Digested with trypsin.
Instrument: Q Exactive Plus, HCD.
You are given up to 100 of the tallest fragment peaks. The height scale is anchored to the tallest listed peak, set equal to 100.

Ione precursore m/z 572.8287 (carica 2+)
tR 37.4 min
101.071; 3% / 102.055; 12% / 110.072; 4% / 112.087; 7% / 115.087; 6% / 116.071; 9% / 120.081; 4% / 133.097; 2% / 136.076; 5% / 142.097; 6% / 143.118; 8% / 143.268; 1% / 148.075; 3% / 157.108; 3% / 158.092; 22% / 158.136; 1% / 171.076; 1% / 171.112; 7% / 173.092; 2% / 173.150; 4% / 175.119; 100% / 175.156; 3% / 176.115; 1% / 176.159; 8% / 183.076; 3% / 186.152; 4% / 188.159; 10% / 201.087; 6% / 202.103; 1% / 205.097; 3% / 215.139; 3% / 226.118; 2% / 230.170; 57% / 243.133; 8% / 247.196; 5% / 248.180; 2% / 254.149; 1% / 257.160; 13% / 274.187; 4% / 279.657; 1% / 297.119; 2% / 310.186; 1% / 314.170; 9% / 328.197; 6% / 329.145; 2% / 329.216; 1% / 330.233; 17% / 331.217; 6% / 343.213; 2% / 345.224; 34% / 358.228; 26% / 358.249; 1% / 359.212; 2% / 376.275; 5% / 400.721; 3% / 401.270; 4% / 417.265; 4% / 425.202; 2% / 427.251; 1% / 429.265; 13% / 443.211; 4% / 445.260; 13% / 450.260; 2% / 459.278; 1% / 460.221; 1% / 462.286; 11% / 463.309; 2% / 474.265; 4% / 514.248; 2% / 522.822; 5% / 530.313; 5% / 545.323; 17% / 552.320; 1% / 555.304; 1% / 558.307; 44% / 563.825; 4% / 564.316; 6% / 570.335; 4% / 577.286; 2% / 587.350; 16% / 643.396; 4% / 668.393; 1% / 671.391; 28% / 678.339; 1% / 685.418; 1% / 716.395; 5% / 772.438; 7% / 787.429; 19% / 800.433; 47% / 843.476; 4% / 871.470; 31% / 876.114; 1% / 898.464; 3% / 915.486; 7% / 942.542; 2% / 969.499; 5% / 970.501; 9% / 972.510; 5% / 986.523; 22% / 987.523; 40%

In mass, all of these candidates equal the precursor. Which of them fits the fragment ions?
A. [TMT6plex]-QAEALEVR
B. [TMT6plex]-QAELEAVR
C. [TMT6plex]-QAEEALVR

Choose B, [TMT6plex]-QAELEAVR. Matched b and y ions by option: 9 for A, 13 for B and 9 for C.

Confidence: 99%
Ions assigned:
y1	175.119
y2	274.187
y3	345.224
y4	474.265
y5	587.350
y6	716.395
y7	787.429
b1	358.228
b2	429.265
b3	558.307
b4	671.391
b5	800.433
b6	871.470
y1-H2O	157.108
y1-NH3	158.092
y2-NH3	257.160
y3-NH3	328.197
a1	330.233
a2	401.270
a3	530.313
a4	643.396
a5	772.438
a6	843.476
parent-H2O++	563.825
parent-NH3++	564.316
internal-AV-CO	143.118
internal-AV	171.112
internal-AE-CO	173.092
internal-AE-H2O	183.076
internal-AE	201.087
internal-EL-CO	215.139
internal-EL	243.133
internal-AEL	314.170
internal-AELE	443.211
immonium Q	101.071
immonium E	102.055
immonium R-NH3	112.087
whole tag	230.170